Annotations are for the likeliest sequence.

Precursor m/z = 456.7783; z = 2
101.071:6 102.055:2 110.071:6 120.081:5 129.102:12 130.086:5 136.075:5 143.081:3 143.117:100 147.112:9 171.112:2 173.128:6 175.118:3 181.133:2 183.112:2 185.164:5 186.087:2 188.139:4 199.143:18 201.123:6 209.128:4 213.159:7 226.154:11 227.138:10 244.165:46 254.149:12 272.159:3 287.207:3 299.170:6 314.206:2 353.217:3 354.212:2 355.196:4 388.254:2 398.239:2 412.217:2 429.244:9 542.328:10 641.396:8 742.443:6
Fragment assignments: a1+ at 143.117; y2+ at 244.165; y1-H2O+ at 129.102; b2-H2O+ at 254.149; y2-H2O+ at 226.154; y2-NH3+ at 227.138; y5+ at 542.328; y1+ at 147.112; y6+ at 641.396; int. TV at 201.123; int. NAI at 299.170; y7+ at 742.443; int. TV-CO at 173.128; y1-NH3+ at 130.086; b3-H2O+ at 353.217; b2+ at 272.159; b1+ at 171.112; int. VNAI at 398.239; int. NA at 186.087; int. TV-H2O at 183.112
Candidates, best first:
* [+57.0215]-LTVNAIPK, probability 55%
* [+57.0215]-LTVNAPIK, probability 20%
The order of two neighbouring residues is in doubt.
Measured neutral mass: 911.542 Da

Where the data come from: The specimen is from Rattus norvegicus. The sample: method: nanoLC-MS/MS, data-dependent acquisition, label-free. Digestion protease: trypsin.